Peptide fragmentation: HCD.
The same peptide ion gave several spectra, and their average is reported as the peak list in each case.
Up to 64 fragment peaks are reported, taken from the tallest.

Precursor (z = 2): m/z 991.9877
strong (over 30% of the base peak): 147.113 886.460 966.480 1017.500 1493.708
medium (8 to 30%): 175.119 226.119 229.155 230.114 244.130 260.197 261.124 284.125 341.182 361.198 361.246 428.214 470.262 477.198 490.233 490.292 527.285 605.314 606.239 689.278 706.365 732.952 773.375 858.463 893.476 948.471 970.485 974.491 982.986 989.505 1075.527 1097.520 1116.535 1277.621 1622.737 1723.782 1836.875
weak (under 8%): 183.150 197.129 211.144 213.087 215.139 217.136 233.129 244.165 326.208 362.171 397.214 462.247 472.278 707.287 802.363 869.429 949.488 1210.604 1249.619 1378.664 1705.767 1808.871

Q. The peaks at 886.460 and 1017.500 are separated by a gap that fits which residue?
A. Gap 131.040: methionine (M), residue mass 131.040.

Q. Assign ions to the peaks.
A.
147.11: y1 +K
260.20: y2 +L
361.25: y3 +T
490.29: y4 +E
605.31: y5 +D
706.37: y6 +T
869.43: y7 +Y
966.48: y8 +P
1097.52: y9 +M
1210.60: y10 +L
361.20: b3 +FGR
773.38: b6 +EPW
886.46: b7 +L
1017.50: b8 +M
1277.62: b10 +PY
1378.66: b11 +T
1622.74: b13 +DE
1723.78: b14 +T
1836.88: b15 +L
472.28: y4-H2O
948.47: y8-H2O
1705.77: b14-H2O
858.46: a7
989.51: a8
1249.62: a10
1808.87: a15
982.99: parent-H2O²⁺
197.13: internal TL-H2O
215.14: internal TL
233.13: internal PY-CO
261.12: internal PY
362.17: internal PYT
477.20: internal PYTD
606.24: internal PYTDE
707.29: internal PYTDET
949.49: y8-H2O 13C

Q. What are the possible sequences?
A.
#1 FGREPWLMPYTDETLK (confident)

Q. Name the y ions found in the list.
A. y1, y2, y3, y4, y5, y6, y7, y8, y9 and y10.